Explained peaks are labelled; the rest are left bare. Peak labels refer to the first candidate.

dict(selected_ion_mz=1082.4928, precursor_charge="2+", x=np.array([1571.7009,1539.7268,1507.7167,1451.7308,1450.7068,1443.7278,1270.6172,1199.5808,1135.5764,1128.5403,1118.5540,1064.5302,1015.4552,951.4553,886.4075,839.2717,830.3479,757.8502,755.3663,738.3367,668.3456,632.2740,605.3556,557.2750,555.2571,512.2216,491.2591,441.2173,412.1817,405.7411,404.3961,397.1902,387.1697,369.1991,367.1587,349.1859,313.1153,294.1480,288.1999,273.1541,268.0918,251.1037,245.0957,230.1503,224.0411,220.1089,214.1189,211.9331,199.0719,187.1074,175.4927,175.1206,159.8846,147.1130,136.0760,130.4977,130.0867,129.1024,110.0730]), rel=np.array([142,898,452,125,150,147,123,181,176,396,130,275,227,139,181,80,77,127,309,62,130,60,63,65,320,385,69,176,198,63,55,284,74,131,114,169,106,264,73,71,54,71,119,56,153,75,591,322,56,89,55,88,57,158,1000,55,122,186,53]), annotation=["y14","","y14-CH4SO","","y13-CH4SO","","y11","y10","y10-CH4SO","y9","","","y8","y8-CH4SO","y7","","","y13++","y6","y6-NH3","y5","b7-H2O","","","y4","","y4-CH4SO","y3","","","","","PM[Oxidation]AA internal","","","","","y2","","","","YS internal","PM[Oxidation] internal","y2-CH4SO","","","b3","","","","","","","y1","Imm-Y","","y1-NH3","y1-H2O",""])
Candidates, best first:
- GGVYSEGPM[Oxidation]AALEMSLNFM[Oxidation]K (0.99)
Chemical formula: C93H146N22O31S3; Calculated monoisotopic mass: 2162.9686 Da; Error: +1.1 ppm; Intensity explained: 57%; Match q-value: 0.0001; Protein match: FMN-dependent NADH:quinone oxidoreductase 1 (azoR1, O35022); Precursor neutral mass: 2162.971 Da; Residues the ladder does not order: G1-V3, Y4-E6, P8-M9

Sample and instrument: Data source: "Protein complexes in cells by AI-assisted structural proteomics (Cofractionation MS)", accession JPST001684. Biological source: Bacillus subtilis subsp. subtilis str. 168. Digest: trypsin. Acquisition instrument: Q Exactive.